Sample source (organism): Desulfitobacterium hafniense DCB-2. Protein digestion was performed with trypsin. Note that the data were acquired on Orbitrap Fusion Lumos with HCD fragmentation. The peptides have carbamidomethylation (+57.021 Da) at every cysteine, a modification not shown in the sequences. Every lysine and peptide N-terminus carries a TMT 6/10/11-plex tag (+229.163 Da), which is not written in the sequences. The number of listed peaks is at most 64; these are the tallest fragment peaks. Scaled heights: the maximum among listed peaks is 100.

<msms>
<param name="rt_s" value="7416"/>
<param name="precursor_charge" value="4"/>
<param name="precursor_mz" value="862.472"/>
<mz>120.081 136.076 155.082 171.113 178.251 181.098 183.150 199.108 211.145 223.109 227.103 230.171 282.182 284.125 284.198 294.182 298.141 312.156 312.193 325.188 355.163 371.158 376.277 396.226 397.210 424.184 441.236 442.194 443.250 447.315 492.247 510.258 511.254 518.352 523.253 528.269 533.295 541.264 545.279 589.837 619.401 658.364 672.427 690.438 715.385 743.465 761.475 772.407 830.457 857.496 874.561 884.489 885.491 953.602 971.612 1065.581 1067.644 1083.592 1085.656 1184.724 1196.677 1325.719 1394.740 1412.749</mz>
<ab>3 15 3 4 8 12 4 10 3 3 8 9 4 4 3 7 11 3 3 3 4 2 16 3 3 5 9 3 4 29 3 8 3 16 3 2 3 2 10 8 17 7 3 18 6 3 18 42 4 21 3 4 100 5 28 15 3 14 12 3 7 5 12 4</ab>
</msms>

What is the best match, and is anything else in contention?
#1 EGEIGGLPTIESYVFSGPEAVNPLAATAAK	0.99

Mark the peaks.
120.08 → immonium F
136.08 → immonium Y
155.08 → int(GP)
171.11 → int(IG)
181.10 → int(PT-H2O)
183.15 → int(LP-CO)
199.11 → int(PT)
211.15 → int(LP)
227.10 → int(PE)
230.17 → intact tag
282.18 → int(PLA)
284.13 → int(GPE)
294.18 → int(LPT-H2O)
298.14 → int(PEA)
312.19 → int(LPT)
325.19 → int(NPL)
355.16 → int(GPEA)
371.16 → int(SGPE)
376.28 → y1
396.23 → int(NPLA)
397.21 → int(PEAV)
441.24 → int(PTIE)
447.32 → y2
511.25 → int(PEAVN)
518.35 → y3
528.27 → int(PTIES)
545.28 → b3
619.40 → y4
658.36 → b4
672.43 → y5-H2O
690.44 → y5
715.39 → b5
743.47 → y6-H2O
761.48 → y6
772.41 → b6
857.50 → a7
874.56 → y7
885.49 → b7
953.60 → y8-H2O
971.61 → y8
1065.58 → b9-H2O
1067.64 → y9-H2O
1083.59 → b9
1085.66 → y9
1184.72 → y10
1196.68 → b10
1325.72 → b11
1394.74 → b12-H2O
1412.75 → b12

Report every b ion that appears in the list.
b3, b4, b5, b6, b7, b9, b10, b11 and b12.